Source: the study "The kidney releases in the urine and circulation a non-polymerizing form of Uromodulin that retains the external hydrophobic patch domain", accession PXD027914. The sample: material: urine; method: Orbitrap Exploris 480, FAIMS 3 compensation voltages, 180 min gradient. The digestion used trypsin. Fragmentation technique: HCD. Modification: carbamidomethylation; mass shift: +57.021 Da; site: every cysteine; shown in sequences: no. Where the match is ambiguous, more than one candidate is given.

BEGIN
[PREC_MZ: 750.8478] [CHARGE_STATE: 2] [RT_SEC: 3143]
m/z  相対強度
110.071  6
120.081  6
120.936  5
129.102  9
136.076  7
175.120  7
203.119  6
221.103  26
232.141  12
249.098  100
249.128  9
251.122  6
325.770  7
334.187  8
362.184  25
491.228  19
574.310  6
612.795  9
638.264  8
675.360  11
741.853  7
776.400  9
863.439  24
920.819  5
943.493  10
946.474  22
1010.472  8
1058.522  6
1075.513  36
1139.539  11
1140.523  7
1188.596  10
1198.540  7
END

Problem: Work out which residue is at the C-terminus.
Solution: Arginine, R.

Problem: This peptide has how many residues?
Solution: 13 residues in total.

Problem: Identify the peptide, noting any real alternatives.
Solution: [-17.0265]-QHIEM[+15.9949]STTGWVGR (confidence 99%)

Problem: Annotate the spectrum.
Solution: 249.098: b2, 1075.513: y10-CH4SO, 221.103: a2, 362.184: b3, 863.439: y8, 946.474: y9-CH4SO, 491.228: b4, 232.141: y2, 675.360: y6, 1188.596: y11-CH4SO, 776.400: y7, 638.264: b5, 334.187: a3, 1010.472: y9, 741.853: parent-H2O²⁺, 175.120: y1, 110.071: imm(H), 574.310: y5